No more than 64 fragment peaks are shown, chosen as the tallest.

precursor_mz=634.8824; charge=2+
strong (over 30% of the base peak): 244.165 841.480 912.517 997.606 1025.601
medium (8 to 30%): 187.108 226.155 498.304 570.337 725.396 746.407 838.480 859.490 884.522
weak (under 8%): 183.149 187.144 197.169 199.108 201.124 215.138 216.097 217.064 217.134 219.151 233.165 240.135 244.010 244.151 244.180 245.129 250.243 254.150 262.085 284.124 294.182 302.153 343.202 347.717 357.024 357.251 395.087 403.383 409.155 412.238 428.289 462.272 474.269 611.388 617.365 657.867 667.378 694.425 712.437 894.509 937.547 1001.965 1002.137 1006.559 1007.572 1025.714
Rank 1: RIIDLTEALPK
Conf.: 99%
Other possibilities: none
Modified residues: none | Theoretical neutral mass: 1267.7500 Da | Precursor mass error: +0.2 ppm | Matched intensity: 67% | Bond coverage: 6 of 10 | From protein: Xylose isomerase-like TIM barrel domain-containing protein (CT0944, Q8KDV0) | Neutral mass: 1267.750 Da
Fragment matches: y2 (244.17); y3 (357.25); y4 (428.29); b4 (498.30); b5 (611.39); b6 (712.44); b7 (841.48); b8 (912.52); b9 (1025.60); y2-H2O (226.16); b6-H2O (694.43); b6-H2O^2 (347.72); b7-H2O^2 (412.24); b8-H2O (894.51); a8 (884.52); a9 (997.61); int LT-CO (187.14); int LT (215.14)

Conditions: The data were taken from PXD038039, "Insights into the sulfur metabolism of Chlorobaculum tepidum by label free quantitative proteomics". The sample comes from Chlorobaculum tepidum TLS. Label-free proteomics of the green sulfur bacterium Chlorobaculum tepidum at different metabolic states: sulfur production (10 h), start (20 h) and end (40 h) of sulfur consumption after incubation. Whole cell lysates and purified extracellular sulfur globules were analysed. Lysis in S-TRAP buffer, TCEP/IAA, S-TRAP digestion, C18 desalting; nanoLC (C18, 45 min gradient for globules, 180 min for cells) on Orbitrap Fusion Lumos, DDA, HCD. Sample conditions: material: whole cell lysate; time: 40 hours post incubation. Digestion: trypsin. The data were collected using HCD fragmentation.